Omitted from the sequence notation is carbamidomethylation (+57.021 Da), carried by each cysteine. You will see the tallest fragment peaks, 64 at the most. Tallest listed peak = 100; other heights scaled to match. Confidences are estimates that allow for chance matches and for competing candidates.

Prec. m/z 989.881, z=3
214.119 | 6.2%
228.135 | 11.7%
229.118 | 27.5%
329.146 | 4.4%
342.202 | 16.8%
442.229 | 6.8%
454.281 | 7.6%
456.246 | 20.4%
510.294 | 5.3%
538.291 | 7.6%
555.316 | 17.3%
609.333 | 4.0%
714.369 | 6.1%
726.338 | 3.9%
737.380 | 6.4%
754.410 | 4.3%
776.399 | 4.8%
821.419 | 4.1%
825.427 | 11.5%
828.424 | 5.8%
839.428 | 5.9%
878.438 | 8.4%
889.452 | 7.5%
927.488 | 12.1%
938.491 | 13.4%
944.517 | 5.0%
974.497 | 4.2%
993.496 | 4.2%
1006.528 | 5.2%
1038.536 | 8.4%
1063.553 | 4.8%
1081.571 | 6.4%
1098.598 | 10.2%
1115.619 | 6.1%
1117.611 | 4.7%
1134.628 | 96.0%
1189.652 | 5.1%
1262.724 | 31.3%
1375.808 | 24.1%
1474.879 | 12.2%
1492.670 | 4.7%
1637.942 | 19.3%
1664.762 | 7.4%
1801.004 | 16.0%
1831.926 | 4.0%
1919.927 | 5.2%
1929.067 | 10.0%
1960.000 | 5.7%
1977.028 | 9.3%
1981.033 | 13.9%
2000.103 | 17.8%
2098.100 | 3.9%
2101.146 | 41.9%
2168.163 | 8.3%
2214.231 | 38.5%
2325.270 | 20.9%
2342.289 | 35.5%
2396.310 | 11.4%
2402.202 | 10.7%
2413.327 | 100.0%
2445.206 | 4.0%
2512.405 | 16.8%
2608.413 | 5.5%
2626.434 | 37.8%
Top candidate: DLINVAQLTAQYYVLKPVLGNAEHAVK, probability 98%
Molecular formula: C136H219N35O39
Intensity explained: 75%
Protein: Phosphoglucomutase (pgm, A0A7H8UJR2)
Species: Enterobacter cloacae
Residues whose order the peaks leave open: D1-L2, P17-L19, G20-E23, H24-K27
Ions assigned:
ion	m/z
y22+	2413.33
y11+	1134.63
y19+	2101.15
y20+	2214.23
y24+	2626.43
y21+	2342.29
y12+	1262.72
b2+	229.12
y13+	1375.81
y21-NH3+	2325.27
b4+	456.25
y15+	1637.94
y18+	2000.10
b5+	555.32
b3+	342.20
y23+	2512.41
y16+	1801.00
y14+	1474.88
int(IN)	228.14
y8+	825.43
y22-NH3+	2396.31
y17+	1929.07
b5-NH3+	538.29
y4+	454.28
b7-NH3+	737.38
int(NV)	214.12
y24-H2O+	2608.41
y11-NH3+	1117.61
b7+	754.41

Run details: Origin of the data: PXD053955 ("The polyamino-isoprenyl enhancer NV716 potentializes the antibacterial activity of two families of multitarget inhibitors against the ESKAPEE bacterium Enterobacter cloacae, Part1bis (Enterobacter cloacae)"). In terms of species, the sample is from Enterobacter cloacae. The sample: strain: ATCC 23355; material: cell lysate; extract: streptavidin enrichment of click-labelled proteins. The digest was prepared with trypsin. MS used: Q Exactive Plus. Fragments with a clear isotope pattern were recalculated as singly charged ions.